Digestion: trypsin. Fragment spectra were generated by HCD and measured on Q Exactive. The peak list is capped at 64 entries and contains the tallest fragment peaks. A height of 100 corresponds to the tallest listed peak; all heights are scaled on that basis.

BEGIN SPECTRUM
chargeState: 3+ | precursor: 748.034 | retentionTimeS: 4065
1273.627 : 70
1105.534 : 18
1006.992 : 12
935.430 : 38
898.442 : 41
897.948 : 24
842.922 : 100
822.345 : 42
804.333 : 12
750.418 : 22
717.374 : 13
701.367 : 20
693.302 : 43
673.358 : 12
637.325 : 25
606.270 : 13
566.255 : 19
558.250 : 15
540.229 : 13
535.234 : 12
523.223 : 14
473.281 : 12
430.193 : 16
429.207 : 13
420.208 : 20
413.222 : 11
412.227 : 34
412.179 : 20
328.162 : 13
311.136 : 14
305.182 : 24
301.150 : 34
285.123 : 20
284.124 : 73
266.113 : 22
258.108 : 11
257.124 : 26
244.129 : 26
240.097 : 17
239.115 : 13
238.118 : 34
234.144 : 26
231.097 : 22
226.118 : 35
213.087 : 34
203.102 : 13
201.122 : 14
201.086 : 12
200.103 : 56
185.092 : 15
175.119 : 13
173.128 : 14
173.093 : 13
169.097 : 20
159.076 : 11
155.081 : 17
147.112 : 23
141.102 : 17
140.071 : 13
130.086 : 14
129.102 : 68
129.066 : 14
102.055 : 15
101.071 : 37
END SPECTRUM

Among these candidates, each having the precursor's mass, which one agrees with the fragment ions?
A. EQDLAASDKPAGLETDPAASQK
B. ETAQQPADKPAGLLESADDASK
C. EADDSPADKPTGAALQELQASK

ETAQQPADKPAGLLESADDASK, choice B. The counts of b and y ions that match are 2 for A, 16 for B and 4 for C.

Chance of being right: 99%
Ions assigned: 147.112 = y1, 234.144 = y2, 305.182 = y3, 420.208 = y4, 535.234 = y5, 606.270 = y6, 693.302 = y7, 822.345 = y8, 935.430 = y9, 1105.534 = y11, 1273.627 = y13, 701.367 = y14(2+), 842.922 = y17(2+), 231.097 = b2, 430.193 = b4, 558.250 = b5, 129.102 = y1-18, 130.086 = y1-17, 804.333 = y8-18, 897.948 = y18-18(2+), 898.442 = y18-17(2+), 213.087 = b2-18, 284.124 = b3-18, 412.179 = b4-18, 102.055 = a1, 203.102 = a2, 129.066 = AG internal, 141.102 = PA-28 internal, 155.081 = TA-18 internal, 159.076 = SA internal, 169.097 = PA internal, 173.093 = TA internal, 200.103 = AQ internal, 226.118 = QP internal, 244.129 = DK internal, 257.124 = QQ internal, 301.150 = TAQ internal, 328.162 = AQQ internal, 429.207 = TAQQ internal, 101.071 = imm(Q)